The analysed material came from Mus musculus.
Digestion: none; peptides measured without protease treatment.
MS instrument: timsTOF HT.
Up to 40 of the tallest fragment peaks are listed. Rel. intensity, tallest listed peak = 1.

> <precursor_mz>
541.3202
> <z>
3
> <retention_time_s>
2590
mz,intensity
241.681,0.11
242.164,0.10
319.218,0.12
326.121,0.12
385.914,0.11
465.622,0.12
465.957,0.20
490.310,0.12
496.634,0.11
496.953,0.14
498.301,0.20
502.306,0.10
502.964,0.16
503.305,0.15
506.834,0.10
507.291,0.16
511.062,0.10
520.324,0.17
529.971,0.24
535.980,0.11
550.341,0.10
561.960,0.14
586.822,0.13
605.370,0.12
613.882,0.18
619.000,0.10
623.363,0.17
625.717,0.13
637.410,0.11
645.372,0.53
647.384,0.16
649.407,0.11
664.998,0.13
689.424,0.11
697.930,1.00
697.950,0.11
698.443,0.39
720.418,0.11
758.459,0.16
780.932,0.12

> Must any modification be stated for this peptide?
Yes (acetylation on the N-terminus).

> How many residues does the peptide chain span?
Peptide length = 14 residues.

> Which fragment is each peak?
465.622: y12+++, 465.957: y12+++ 13C, 498.301: y4, 502.306: internal LQLF, 605.370: y10-NH3++, 613.882: y10++, 623.363: b6, 645.372: y5, 649.407: y11++, 689.424: y12-NH3++, 697.930: y12++, 758.459: y6

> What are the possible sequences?
(+42.01)-GQPAKVLQLFKTLH 99%